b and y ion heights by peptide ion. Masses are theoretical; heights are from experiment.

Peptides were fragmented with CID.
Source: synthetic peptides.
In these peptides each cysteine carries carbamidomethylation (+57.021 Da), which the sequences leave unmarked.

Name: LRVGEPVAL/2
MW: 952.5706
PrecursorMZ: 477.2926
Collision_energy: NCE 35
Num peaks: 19
132.102 1 y1
203.139 21 y2
270.192 2 b2
278.166 1 b5^2
302.207 1 y3
326.692 1 b6^2
369.261 1 b3
376.227 6 b7^2
399.260 17 y4
411.745 100 b8^2
426.282 1 b4
528.303 1 y5
555.325 18 b5
585.324 1 y6
652.378 1 b6
684.393 3 y7
751.446 45 b7
822.483 19 b8
840.494 1 y8

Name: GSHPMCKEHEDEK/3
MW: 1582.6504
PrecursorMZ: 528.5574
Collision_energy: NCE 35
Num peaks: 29
190.090 1 b4^2
196.095 1 y3^2
255.610 1 b5^2
260.616 1 y4^2
276.155 15 y2
282.120 5 b3
329.146 1 y5^2
335.625 1 b6^2
379.172 1 b4
391.182 1 y3
393.667 1 y6^2
464.194 3 b8^2
520.225 7 y4
532.724 1 b9^2
537.730 1 y8^2
597.245 2 b10^2
603.250 1 y9^2
651.776 39 y10^2
654.758 100 b11^2
657.284 2 y5
670.244 2 b6
719.280 9 b12^2
720.306 3 y11^2
763.822 1 y12^2
786.326 1 y6
798.339 1 b7
914.421 1 y7
927.381 1 b8
1302.545 1 y10

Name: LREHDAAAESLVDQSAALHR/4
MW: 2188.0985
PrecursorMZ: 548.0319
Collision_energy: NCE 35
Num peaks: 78
166.105 1 y4^3
175.119 6 y1
179.436 1 b4^3
189.784 1 y5^3
200.121 1 b3^2
213.135 2 y3^2
241.458 1 b6^3
248.653 5 y4^2
261.480 1 y7^3
265.137 1 b7^3
268.651 10 b4^2
270.192 4 b2
284.172 5 y5^2
312.178 19 y2
326.164 75 b5^2
327.688 11 y6^2
360.840 1 b10^3
361.683 92 b6^2
370.540 2 y10^3
391.717 7 y7^2
397.201 100 b7^2
398.535 11 b11^3
399.235 2 b3
399.551 2 y11^3
425.262 25 y3
431.558 10 b12^3
432.720 45 b8^2
442.565 4 y12^3
449.230 37 y8^2
466.244 5 y13^3
469.900 7 b13^3
489.923 9 y14^3
496.299 44 y4
497.241 71 b9^2
498.765 39 y9^2
512.586 10 b14^3
513.602 6 y15^3
536.294 38 b4
540.757 21 b10^2
541.597 4 b15^3
555.307 11 y10^2
565.276 4 b16^3
567.336 40 y5
588.955 51 b17^3
597.299 33 b11^2
597.631 33 y17^3
598.823 74 y11^2
626.650 3 b18^3
640.645 3 y18^3
646.833 34 b12^2
651.321 13 b5
654.368 61 y6
663.344 62 y12^2
672.336 9 b19^3
698.863 95 y13^2
704.347 47 b13^2
722.358 14 b6
734.381 87 y14^2
768.376 18 b14^2
769.900 47 y15^2
782.427 15 y7
793.395 14 b7
811.892 13 b15^2
827.413 11 y16^2
847.411 7 b16^2
864.432 7 b8
882.929 8 b17^2
897.454 21 y8
939.471 4 b18^2
960.464 1 y18^2
993.475 3 b9
996.522 5 y9
1038.515 1 y19^2
1080.507 1 b10
1109.606 1 y10
1193.591 1 b11
1196.638 1 y11
1292.659 1 b12

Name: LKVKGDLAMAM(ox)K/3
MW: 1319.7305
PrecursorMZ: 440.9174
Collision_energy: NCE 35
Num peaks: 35
147.113 1 y1
171.131 1 b3^2
183.096 1 y3^2
235.178 1 b4^2
242.186 10 b2
248.617 4 y4^2
263.689 1 b5^2
284.135 3 y5^2
294.148 3 y2
321.203 12 b6^2
340.677 2 y6^2
341.255 4 b3
365.185 19 y3
377.745 11 b7^2
413.263 18 b8^2
469.350 3 b4
478.784 6 b9^2
490.749 6 y9^2
496.226 41 y4
514.302 4 b10^2
526.371 1 b5
540.283 100 y10^2
567.263 20 y5
587.820 4 b11^2
604.331 28 y11^2
641.398 6 b6
680.347 7 y6
754.482 5 b7
795.374 1 y7
825.519 6 b8
852.395 7 y8
956.560 1 b9
980.490 1 y9
1027.597 1 b10
1079.559 1 y10

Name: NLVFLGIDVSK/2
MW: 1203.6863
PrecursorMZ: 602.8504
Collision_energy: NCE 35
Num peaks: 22
228.134 18 b2
234.145 3 y2
281.166 1 y5^2
327.203 43 b3
333.213 3 y3
439.753 1 y8^2
448.240 12 y4
474.271 11 b4
489.287 2 y9^2
545.829 1 y10^2
561.324 8 y5
587.355 24 b5
618.346 39 y6
644.377 4 b6
731.430 18 y7
757.461 9 b7
872.488 3 b8
878.498 100 y8
971.556 6 b9
977.567 67 y9
1058.588 2 b10
1090.651 1 y10

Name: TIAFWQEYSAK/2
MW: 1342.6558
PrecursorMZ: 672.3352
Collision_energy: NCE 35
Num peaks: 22
215.139 10 b2
218.150 1 y2
286.176 13 b3
305.182 7 y3
433.245 8 b4
456.217 2 y7^2
468.245 8 y4
529.751 2 y8^2
565.269 21 y9^2
597.288 11 y5
619.324 5 b5
621.811 2 y10^2
725.346 20 y6
747.382 3 b6
876.425 5 b7
911.426 45 y7
1039.488 5 b8
1058.494 38 y8
1126.520 2 b9
1129.531 100 y9
1197.557 1 b10
1242.615 1 y10

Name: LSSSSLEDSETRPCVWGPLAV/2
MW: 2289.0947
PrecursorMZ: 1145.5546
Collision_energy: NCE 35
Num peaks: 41
375.187 1 b4
399.260 5 y4
456.282 14 y5
462.219 1 b5
575.304 2 b6
628.334 1 y11^2
642.361 24 y6
695.328 1 b13^2
704.346 2 b7
741.429 4 y7
775.344 1 b14^2
819.373 7 b8
858.406 1 y15^2
901.460 2 y8
906.405 4 b9
914.949 1 y16^2
917.917 10 b16^2
946.428 11 b17^2
958.465 1 y17^2
994.955 7 b18^2
998.513 92 y9
1001.981 2 y18^2
1035.448 6 b10
1045.497 6 y19^2
1051.497 57 b19^2
1089.013 3 y20^2
1136.495 7 b11
1154.614 20 y10
1255.662 18 y11
1292.596 100 b12
1384.704 7 y12
1389.649 1 b13
1471.736 13 y13
1549.680 5 b14
1586.763 13 y14
1648.748 55 b15
1715.806 10 y15
1828.890 3 y16
1834.828 57 b16
1891.849 20 b17
1915.922 1 y17

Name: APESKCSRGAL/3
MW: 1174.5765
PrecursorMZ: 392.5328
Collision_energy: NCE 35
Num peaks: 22
132.102 2 y1
169.097 9 b2
203.139 1 y2
257.137 1 b5^2
260.160 1 y3
298.140 3 b3
332.166 4 y6^2
337.152 2 b6^2
385.172 1 b4
416.262 1 y4
439.729 21 y8^2
458.719 1 b8^2
487.230 3 b9^2
503.294 3 y5
504.251 100 y9^2
513.267 3 b5
522.748 14 b10^2
552.777 68 y10^2
663.324 2 y6
673.297 1 b6
878.451 1 y8
1007.494 1 y9

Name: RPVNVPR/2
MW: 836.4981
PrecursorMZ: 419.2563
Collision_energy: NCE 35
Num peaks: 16
175.119 15 y1
234.140 1 b4^2
243.145 4 y4^2
254.161 4 b2
272.172 10 y2
283.674 1 b5^2
332.200 3 b6^2
341.206 34 y6^2
353.230 4 b3
371.240 9 y3
467.272 9 b4
485.283 9 y4
566.341 55 b5
584.352 11 y5
663.394 14 b6
681.404 100 y6

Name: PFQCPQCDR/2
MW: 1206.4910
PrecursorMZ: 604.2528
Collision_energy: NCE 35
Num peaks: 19
175.119 3 y1
245.128 18 b2
290.146 3 y2
338.148 11 y5^2
373.187 34 b3
418.163 6 y6^2
450.177 11 y3
482.192 18 y7^2
533.218 34 b4
555.726 17 y8^2
578.235 8 y4
630.270 2 b5
675.288 100 y5
758.329 4 b6
835.319 87 y6
918.360 2 b7
963.377 50 y7
1033.387 15 b8
1110.446 9 y8